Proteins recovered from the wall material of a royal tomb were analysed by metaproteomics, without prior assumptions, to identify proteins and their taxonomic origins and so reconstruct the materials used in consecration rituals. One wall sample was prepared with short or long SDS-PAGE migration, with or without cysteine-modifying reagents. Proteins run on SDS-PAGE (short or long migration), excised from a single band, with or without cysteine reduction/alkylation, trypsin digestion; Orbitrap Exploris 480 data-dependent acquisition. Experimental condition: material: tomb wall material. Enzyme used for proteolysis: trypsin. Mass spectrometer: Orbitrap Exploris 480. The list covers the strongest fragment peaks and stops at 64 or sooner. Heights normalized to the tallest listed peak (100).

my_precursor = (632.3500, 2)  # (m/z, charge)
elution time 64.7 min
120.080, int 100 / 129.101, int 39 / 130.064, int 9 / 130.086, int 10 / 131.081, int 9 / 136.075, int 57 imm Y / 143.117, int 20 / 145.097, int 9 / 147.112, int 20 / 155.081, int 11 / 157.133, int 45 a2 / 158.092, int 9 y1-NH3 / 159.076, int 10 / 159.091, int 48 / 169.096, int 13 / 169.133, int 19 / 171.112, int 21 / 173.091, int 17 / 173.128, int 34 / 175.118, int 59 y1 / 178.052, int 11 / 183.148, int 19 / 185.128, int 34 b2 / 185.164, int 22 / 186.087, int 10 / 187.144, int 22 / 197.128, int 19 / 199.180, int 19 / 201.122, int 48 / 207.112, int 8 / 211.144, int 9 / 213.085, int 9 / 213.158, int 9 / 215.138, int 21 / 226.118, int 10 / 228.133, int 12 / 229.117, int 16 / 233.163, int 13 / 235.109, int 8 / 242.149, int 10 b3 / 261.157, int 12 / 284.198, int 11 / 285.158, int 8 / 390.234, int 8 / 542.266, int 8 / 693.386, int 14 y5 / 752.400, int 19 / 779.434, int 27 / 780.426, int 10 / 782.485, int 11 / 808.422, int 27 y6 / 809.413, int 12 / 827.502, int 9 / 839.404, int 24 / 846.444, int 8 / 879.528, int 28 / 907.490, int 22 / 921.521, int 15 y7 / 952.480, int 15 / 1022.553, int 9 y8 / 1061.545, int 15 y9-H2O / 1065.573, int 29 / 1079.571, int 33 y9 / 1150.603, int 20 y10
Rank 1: LAGTIDELIYR, 0.99
Mods: none | Formula: C57H94N14O18 | Mass error: -1.3 ppm | Intensity explained: 27% | Bonds covered: 7 of 10 | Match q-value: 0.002